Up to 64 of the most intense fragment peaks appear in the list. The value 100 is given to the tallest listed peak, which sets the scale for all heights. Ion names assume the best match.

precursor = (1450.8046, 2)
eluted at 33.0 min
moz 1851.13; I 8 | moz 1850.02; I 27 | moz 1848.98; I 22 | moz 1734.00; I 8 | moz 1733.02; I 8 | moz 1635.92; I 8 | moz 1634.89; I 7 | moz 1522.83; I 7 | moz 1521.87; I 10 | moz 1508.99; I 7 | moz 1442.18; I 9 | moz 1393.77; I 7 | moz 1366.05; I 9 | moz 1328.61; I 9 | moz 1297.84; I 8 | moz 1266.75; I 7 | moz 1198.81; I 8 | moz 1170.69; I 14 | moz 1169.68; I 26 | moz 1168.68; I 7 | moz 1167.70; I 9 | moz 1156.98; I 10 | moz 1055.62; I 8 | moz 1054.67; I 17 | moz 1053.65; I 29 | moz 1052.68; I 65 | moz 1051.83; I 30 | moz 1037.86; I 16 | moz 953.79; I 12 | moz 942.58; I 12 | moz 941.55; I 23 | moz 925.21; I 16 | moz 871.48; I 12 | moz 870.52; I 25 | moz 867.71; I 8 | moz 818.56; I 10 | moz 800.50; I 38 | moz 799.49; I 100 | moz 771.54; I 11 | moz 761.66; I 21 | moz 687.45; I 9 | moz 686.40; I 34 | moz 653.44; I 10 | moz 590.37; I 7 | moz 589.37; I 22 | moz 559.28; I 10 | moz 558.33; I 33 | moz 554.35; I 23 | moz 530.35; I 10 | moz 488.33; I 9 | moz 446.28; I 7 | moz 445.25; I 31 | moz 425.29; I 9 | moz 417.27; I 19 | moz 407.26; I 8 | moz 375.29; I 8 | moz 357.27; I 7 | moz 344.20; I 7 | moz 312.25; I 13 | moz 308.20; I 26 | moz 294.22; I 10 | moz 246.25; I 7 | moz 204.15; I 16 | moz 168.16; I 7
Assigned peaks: y2 +VK (246.25), y3 +E (375.29), y4 +I (488.33), y5 +T (589.37), y10 (1052.68), y11 +D (1167.70), y12 +V (1266.75), y26²⁺ (1366.05), b3 +AVH (308.20), b4 +H (445.25), b5 +L (558.33), b6 +Q (686.40), b8 +LA (870.52), b9 +A (941.55), b10 +L (1054.67), b11 +D (1169.68), b13 +SH (1393.77), b15 +GA (1521.87), b15²⁺ (761.66), b16 +I (1634.89), b17 +V (1734.00), b17²⁺ (867.71), b18 +D (1848.98), b18²⁺ (925.21), b19²⁺ +G (953.79), y3-H2O (357.27), a4 (417.27), a5 (530.35), a7 (771.54), y7 or b7 (799.49), y21²⁺ or b21²⁺ (1051.83), b4+i (446.28), b5+i (559.28), y5+i (590.37), b6+i (687.45), b8+i (871.48), b9+i (942.58), y10+i (1053.65), b10+i (1055.62), y11+i (1168.68), b11+i (1170.69), b15+i (1522.83), b16+i (1635.92), b18+i (1850.02)
Peptide matches:
1. AVHHLQLAALDSHGAIVDGPVPITIEVK (very strong)
Modified residues: none | Molecular formula: C131H214N36O38 | Theoretical neutral mass: 2899.5920 Da | Matched intensity: 77% | Cleavages seen: 19 of 27 | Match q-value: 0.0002 | Protein: Cadherin-17 (Cdh17, Q9R100) | Protein positions: 89-116 | Protein's organism: Mus musculus | Neutral mass: 2899.595 Da

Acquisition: Organism(s): Mus musculus. Sample details: material: pancreatic cancer cells; genotype: wild type (parental); extract: cell surface biotinylation enrichment. The peptides result from digestion with trypsin. The measurements used Orbitrap Fusion Lumos as the mass spectrometer and HCD for fragmentation. Fragment m/z values are accurate only to about 0.5.